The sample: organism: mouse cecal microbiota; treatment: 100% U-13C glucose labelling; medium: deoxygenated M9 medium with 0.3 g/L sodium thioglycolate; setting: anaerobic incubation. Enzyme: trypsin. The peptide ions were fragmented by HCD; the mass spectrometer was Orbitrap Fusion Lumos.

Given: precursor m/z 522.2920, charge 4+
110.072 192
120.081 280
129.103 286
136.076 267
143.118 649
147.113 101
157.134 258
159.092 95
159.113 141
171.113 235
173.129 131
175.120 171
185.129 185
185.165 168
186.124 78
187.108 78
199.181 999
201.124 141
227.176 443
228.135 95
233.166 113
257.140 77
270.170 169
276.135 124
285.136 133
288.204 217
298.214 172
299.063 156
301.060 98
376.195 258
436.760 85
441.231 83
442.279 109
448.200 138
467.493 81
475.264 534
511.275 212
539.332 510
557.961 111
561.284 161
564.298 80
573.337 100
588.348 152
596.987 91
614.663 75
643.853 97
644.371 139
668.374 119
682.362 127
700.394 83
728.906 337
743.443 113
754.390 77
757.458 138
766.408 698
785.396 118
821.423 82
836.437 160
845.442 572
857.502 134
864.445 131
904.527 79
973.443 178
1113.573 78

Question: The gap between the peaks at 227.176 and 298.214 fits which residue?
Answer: The gap comes to 71.038. The residue that fits is alanine (A), residue mass 71.037.

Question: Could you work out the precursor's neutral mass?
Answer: Neutral mass: 2085.139 Da; formula: (m/z − 1.00728) × 4.

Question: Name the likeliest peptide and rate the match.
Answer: LLAVGTPAHLMEGKEPPGIR (firm, 99%)

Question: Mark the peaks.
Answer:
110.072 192 imm(H)
120.081 280 ?
129.103 286 ?
136.076 267 ?
143.118 649 internal AV-CO
147.113 101 ?
157.134 258 internal LA-CO
159.092 95 ?
159.113 141 ?
171.113 235 internal AV
173.129 131 ?
175.120 171 y(1)
185.129 185 internal LA
185.165 168 ?
186.124 78 internal GK
187.108 78 ?
199.181 999 a(2)
201.124 141 ?
227.176 443 b(2)
228.135 95 internal AVG
233.166 113 ?
257.140 77 ?
270.170 169 y(5)^2+
276.135 124 ?
285.136 133 ?
288.204 217 y(2)
298.214 172 b(3)
299.063 156 ?
301.060 98 ?
376.195 258 ?
436.760 85 ?
441.231 83 ?
442.279 109 y(4)
448.200 138 ?
467.493 81 ?
475.264 534 ?
511.275 212 y(14)^3+
539.332 510 y(5)
557.961 111 ?
561.284 161 ?
564.298 80 ?
573.337 100 ?
588.348 152 ?
596.987 91 y(17)^3+
614.663 75 ?
643.853 97 ?
644.371 139 ?
668.374 119 y(6)
682.362 127 y(12)^2+
700.394 83 ?
728.906 337 ?
743.443 113 ?
754.390 77 ?
757.458 138 ?
766.408 698 y(14)^2+
785.396 118 ?
821.423 82 ?
836.437 160 y(16)-H2O^2+
845.442 572 y(16)^2+
857.502 134 ?
864.445 131 ?
904.527 79 ?
973.443 178 ?
1113.573 78 y(10)

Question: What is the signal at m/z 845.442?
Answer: The ion observed at m/z 845.442 is y(16)^2+. It represents the last 16 residues (GTPAHLMEGKEPPGIR), charge 2+.

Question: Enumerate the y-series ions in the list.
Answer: y1, y2, y4, y5, y6, y10, y12, y14, y16 and y17.

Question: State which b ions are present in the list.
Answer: b2 and b3.